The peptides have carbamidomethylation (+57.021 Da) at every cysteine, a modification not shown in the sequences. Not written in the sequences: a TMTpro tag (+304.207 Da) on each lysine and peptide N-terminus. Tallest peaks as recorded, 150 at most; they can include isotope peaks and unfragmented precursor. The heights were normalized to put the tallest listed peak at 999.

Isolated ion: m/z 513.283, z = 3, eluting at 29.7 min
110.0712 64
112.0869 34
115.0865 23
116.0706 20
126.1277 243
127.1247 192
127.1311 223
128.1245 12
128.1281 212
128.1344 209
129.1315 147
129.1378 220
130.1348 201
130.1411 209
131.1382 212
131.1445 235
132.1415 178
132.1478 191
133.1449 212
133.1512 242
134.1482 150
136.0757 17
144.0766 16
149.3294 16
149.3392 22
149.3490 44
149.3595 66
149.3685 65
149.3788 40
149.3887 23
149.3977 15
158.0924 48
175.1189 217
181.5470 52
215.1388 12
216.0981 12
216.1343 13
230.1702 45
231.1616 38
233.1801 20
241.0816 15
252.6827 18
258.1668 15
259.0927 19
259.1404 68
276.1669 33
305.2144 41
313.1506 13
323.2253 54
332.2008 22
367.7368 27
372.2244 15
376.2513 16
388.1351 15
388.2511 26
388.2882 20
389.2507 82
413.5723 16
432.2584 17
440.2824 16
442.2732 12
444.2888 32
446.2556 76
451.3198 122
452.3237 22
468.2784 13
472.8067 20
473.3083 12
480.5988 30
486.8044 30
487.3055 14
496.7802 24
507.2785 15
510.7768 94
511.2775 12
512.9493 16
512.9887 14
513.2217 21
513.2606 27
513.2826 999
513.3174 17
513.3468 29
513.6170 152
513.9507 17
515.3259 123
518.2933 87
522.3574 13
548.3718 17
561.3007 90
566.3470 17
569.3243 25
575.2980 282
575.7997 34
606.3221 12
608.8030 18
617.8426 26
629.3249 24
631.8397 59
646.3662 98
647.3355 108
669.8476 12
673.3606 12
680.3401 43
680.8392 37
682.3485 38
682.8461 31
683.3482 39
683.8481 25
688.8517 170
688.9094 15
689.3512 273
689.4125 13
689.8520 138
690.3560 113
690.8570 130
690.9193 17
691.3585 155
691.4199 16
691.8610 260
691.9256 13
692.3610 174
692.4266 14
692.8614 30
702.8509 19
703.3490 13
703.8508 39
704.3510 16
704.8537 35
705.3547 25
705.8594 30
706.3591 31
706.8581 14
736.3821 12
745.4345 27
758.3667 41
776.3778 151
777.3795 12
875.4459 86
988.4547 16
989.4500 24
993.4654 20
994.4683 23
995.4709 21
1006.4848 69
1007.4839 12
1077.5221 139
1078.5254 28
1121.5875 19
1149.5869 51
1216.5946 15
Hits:
- RAMVEEEITR	0.99
Modified residues: only the fixed ones
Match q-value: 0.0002
From protein: Cyclin-G-associated kinase (Gak, Q99KY4)
Location: 211-220
Taxon: Mus musculus
Measured neutral mass: 1536.827 Da
Assignments: y1 175.1189, y2 276.1669, y3 389.2507, y4 518.2933, y5 647.3355, y6 776.3778, y7 875.4459, y8 1006.4848, y9 1077.5221, b1(2+) 231.1616, b3(2+) 332.2008, b5(2+) 446.2556, b6(2+) 510.7768, b7 1149.5869, b7(2+) 575.2980, b8(2+) 631.8397, y1-NH3 158.0924, y2-NH3 259.1404, y3-NH3 372.2244, y5-H2O 629.3249, y6-H2O 758.3667, b2-NH3 515.3259, b2-NH3(2+) 258.1668, b3-NH3 646.3662, b4-NH3 745.4345, b9-H2O(2+) 673.3606, a7 1121.5875, precursor-H2O(3+) 507.2785, precursor(3+) 513.2826, int(IT) 215.1388, int(EE-H2O) 241.0816, int(EE) 259.0927, int(EEE) 388.1351, imm R-NH3 112.0869, cleaved tag 305.2144, tag reporter 126.1277, tag reporter 127.1247, tag reporter 127.1311, tag reporter 128.1245, tag reporter 128.1281, tag reporter 128.1344, tag reporter 129.1315, tag reporter 129.1378, tag reporter 130.1348, tag reporter 130.1411, tag reporter 131.1382, tag reporter 131.1445, tag reporter 132.1415, tag reporter 132.1478, tag reporter 133.1449, tag reporter 133.1512, tag reporter 134.1482, b6(2+) isotope 511.2775, precursor(3+) isotope 513.6170, precursor(3+) 2nd isotope 513.9507, b7(2+) isotope 575.7997, y6 isotope 777.3795, y8 isotope 1007.4839, y9 isotope 1078.5254

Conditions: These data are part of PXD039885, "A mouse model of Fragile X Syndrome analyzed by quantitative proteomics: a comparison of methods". The sample comes from Mus musculus. Cryopulverized cerebellum lysed by sonication, DTT/CAA, SP3 cleanup and on-bead Trypsin/LysC digestion; TMTpro labeling and high pH reverse phase fractionation; EASY-nLC 1200, 50 cm EASY-Spray column, Orbitrap Eclipse with MS2, SPS-MS3 or RTS-MS3 acquisition. Conditions of this sample: material: cerebellum; tmt mix: wild type and Fmr1 knockout. Proteolysis: trypsin. Instrument: Orbitrap Eclipse (fragmentation by HCD).